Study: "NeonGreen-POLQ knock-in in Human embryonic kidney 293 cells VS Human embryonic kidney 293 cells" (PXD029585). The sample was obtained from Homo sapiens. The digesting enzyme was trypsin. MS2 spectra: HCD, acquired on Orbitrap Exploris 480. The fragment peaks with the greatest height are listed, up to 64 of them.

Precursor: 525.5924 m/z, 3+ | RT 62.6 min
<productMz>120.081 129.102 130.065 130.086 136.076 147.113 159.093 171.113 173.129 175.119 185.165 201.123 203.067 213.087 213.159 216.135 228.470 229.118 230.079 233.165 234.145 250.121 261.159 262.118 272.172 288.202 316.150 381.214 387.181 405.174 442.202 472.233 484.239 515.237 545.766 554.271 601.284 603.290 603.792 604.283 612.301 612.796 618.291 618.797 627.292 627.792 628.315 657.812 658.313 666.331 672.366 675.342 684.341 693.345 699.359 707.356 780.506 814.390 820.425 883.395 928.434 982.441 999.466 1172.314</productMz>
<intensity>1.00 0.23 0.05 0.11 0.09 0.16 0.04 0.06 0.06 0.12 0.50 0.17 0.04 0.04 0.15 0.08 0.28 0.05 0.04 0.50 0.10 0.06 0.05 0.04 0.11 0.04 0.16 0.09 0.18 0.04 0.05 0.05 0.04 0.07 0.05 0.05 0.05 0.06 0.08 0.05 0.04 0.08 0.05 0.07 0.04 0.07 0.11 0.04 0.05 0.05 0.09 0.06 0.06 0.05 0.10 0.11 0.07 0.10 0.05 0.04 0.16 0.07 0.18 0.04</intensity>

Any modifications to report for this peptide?
Negative.

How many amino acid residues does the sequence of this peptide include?
It has 14 residues.

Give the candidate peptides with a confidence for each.
FISDIANDALQHCK (almost certain)

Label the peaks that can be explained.
- y1+, 147.113
- y2+, 250.121
- y3+, 387.181
- y4+, 515.237
- y5+, 628.315
- y6+, 699.359
- y7+, 814.390
- y8+, 928.434
- y9+, 999.466
- y12++, 657.812
- b2+, 261.159
- y1-H2O+, 129.102
- y1-NH3+, 130.086
- y9-NH3+, 982.441
- a2+, 233.165
- internal IS-CO, 173.129
- internal IS, 201.123
- internal SD, 203.067
- internal DI, 229.118
- internal ND, 230.079
- internal ISD, 316.150
- immonium F, 120.081
- y12++ isotope, 658.313

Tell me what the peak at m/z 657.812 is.
m/z 657.812 corresponds to y12++, i.e. the last 12 residues (SDIANDALQHCK), charge 2+.

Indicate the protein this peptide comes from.
Transcription initiation factor TFIID subunit 10 (TAF10, Q12962), residues 162 to 175.